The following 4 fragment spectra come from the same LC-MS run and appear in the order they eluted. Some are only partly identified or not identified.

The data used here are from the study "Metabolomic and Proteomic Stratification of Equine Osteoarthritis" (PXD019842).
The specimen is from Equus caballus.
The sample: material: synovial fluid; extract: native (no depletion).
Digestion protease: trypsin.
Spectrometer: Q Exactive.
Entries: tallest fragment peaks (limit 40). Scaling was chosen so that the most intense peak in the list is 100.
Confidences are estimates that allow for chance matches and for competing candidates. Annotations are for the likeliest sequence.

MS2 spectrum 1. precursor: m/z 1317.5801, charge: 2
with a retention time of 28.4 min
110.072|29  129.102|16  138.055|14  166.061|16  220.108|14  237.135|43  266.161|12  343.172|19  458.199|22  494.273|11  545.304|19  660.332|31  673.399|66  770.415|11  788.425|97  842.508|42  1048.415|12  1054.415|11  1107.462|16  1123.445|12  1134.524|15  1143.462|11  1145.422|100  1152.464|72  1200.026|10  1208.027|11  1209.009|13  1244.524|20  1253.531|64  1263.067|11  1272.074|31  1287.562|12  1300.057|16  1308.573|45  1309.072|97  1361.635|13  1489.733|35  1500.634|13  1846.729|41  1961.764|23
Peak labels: 110.072 [imm(H)] | 129.102 [y1-H2O] | 237.135 [b2] | 266.161 [HK internal] | 343.172 [DRA internal] | 458.199 [ADDR internal] | 494.273 [b4] | 673.399 [y6] | 770.415 [y7-H2O] | 788.425 [y7] | 1123.445 [b9] | 1134.524 [y10] | 1143.462 [b19-H2O^2] | 1152.464 [b19^2] | 1209.009 [b20^2] | 1244.524 [b21^2] | 1308.573 [parent-H2O^2] | 1309.072 [parent-NH3^2] | 1500.634 [b12] | 1846.729 [b15] | 1961.764 [b16]
Top hit: VHKEC[+57.0215]C[+57.0215]HGDLLEC[+57.0215]ADDRADLAK plus a sodium ion in place of a proton (+21.982 Da), site not determined, 40%; another sequence or form, 60%

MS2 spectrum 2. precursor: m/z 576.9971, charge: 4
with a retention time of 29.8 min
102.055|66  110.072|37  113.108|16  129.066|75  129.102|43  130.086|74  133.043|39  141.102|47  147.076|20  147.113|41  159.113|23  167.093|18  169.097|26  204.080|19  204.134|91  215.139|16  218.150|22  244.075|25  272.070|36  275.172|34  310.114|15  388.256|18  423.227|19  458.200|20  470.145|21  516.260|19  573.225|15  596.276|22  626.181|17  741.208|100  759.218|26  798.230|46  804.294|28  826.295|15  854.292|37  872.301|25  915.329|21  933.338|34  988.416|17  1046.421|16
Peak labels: nothing assigned
Top hit: none found

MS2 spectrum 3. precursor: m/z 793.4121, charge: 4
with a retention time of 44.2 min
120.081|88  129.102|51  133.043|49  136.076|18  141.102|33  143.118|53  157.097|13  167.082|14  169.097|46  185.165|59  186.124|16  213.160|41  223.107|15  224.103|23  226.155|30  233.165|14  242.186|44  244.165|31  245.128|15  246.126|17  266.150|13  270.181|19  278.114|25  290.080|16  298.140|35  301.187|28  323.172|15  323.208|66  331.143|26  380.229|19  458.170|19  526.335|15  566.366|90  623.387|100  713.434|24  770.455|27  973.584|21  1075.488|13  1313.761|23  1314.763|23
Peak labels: nothing assigned
Top hit: no peptide assigned

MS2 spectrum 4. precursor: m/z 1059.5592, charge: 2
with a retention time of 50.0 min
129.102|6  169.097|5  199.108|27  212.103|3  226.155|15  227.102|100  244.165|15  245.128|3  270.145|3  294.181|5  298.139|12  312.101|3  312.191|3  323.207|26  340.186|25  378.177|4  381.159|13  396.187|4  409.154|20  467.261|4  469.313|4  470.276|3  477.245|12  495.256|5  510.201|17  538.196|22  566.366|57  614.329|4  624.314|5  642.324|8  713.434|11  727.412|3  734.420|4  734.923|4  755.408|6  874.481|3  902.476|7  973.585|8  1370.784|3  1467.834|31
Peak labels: 129.102 [y1-H2O] | 212.103 [PGG internal] | 226.155 [y2-H2O] | 244.165 [y2] | 298.139 [APE internal] | 312.101 [b3] | 323.207 [PPK internal] | 340.186 [PEL internal] | 381.159 [a4] | 396.187 [PGGPS internal] | 409.154 [b4] | 469.313 [y4] | 470.276 [FPPK internal] | 495.256 [PGGPSV internal] | 510.201 [a5] | 538.196 [b5] | 566.366 [y5] | 713.434 [y6] | 734.420 [y14^2] | 734.923 [y14^2 M+1] | 973.585 [y8] | 1370.784 [y13] | 1467.834 [y14]
Top hit: C[+39.9949]PAPELPGGPSVFIFPPKPK, 70%; another sequence or form, 30%